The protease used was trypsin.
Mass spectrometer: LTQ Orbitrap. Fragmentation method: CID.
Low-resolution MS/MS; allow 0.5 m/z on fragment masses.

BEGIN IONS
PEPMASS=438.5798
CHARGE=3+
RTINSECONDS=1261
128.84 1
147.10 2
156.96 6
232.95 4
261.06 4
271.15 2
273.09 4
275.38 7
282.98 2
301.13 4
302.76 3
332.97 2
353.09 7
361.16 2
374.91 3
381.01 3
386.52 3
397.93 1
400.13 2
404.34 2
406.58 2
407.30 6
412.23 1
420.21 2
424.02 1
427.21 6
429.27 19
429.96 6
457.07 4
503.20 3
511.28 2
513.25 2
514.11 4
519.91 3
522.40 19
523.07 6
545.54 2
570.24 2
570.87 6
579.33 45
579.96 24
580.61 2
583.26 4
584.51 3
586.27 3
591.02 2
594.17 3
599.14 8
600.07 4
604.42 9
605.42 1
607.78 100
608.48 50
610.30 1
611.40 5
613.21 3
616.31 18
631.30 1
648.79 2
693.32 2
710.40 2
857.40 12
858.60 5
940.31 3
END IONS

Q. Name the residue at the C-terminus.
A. K = lysine.

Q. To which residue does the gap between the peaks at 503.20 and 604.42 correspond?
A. gap=101.22; residue=threonine (T); residue mass=101.05

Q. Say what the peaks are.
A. 156.96 b2; 275.38 y2; 404.34 y3; 429.27 y8++; 457.07 b4; 503.20 y4; 522.40 y9++; 579.33 y10++; 584.51 b11++; 586.27 y5-H2O; 604.42 y5; 605.42 y5 M+1; 607.78 y11++; 611.40 b6; 857.40 y8

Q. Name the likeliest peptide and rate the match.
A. VGNWPGVTVEKK 99%